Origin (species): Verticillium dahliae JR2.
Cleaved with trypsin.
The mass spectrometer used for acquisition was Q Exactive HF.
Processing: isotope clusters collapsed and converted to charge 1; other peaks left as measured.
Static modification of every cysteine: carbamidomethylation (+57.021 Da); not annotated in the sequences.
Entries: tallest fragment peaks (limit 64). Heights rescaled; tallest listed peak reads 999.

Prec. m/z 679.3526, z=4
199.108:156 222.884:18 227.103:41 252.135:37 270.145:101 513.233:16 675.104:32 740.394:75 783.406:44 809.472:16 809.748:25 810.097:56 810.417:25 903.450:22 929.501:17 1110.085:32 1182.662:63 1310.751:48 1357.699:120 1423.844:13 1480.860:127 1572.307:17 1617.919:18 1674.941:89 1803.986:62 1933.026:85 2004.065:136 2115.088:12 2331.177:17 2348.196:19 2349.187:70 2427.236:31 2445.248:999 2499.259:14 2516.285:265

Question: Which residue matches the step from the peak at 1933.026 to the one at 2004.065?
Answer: The interval measures 71.039 and matches alanine (A), residue mass 71.037.

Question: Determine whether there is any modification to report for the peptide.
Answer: No, there is none to report.

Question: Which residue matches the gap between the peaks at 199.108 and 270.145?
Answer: The step is 71.037; alanine (A) has residue mass 71.037 and matches it.

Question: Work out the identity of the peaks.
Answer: 929.501 = y(9) | 1182.662 = y(11) +PR | 1310.751 = y(12) +K | 1423.844 = y(13) +L | 1480.860 = y(14) +G | 1617.919 = y(15) +H | 1674.941 = y(16) +G | 1803.986 = y(17) +E | 1933.026 = y(18) +E | 2004.065 = y(19) +A | 1110.085 = y(21)^2+ +SQ | 740.394 = y(21)^3+ | 2348.196 = y(22) +E | 783.406 = y(22)^3+ | 2445.248 = y(23) +P | 2516.285 = y(24) +A | 199.108 = b(2) +TP | 270.145 = b(3) +A | 2115.088 = y(20)-17 | 2331.177 = y(22)-17 | 2427.236 = y(23)-18 | 2499.259 = y(24)-17 | 252.135 = b(3)-18 | 1357.699 = precursor^2+ | 227.103 = int. PE | 513.233 = int. PESQA

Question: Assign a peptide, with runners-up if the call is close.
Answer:
1. TPAPESQAEEGHGLKPRPEALGSLSR (confident)

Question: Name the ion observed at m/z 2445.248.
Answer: At m/z 2445.248: y(23), corresponding to the last 23 residues (PESQAEEGHGLKPRPEALGSLSR), charge 1+.